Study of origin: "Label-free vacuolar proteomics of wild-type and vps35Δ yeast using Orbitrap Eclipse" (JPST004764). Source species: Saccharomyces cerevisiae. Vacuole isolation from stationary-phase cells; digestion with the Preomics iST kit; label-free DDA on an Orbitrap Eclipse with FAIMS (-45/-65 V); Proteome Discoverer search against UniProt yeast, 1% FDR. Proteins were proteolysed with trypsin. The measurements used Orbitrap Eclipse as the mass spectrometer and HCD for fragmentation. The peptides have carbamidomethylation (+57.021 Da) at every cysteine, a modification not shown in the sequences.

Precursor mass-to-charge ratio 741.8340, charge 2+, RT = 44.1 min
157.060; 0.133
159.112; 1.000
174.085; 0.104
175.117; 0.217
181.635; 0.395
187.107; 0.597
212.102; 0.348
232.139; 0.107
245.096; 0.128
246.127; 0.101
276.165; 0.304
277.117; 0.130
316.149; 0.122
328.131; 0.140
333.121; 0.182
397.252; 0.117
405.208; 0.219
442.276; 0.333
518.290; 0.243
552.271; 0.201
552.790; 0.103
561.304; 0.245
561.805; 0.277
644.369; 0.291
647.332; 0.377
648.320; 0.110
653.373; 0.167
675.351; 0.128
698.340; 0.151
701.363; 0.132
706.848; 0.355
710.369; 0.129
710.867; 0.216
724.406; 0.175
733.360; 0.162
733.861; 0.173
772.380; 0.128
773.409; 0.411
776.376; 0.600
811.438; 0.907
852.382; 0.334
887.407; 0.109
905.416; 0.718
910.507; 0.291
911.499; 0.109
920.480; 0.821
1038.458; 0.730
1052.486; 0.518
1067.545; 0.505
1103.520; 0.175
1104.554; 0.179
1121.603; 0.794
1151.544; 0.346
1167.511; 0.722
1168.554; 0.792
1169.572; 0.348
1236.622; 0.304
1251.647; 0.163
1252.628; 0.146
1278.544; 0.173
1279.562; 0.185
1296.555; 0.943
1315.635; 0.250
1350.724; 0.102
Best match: SVEDFEEELETR (prob. 99%)
Modifications: none; Molecular formula: C62H95N15O27; Calculated mass: 1481.6522 Da; Mass error: +0.9 ppm; Explained intensity: 34%; From protein: Vacuolar protein sorting-associated protein 41 (VPS41, P38959); Location: 642-653; Neutral mass: 1481.653 Da; Peptide ends: one end was not made by the enzyme
Ions assigned: 159.11 is a2; 175.12 is y1; 187.11 is b2; 276.17 is y2; 316.15 is b3; 405.21 is y3; 518.29 is y4; 647.33 is y5; 776.38 is y6; 887.41 is y7-H2O; 905.42 is y7; 1052.49 is y8; 1167.51 is y9; 1278.54 is y10-H2O; 1296.56 is y10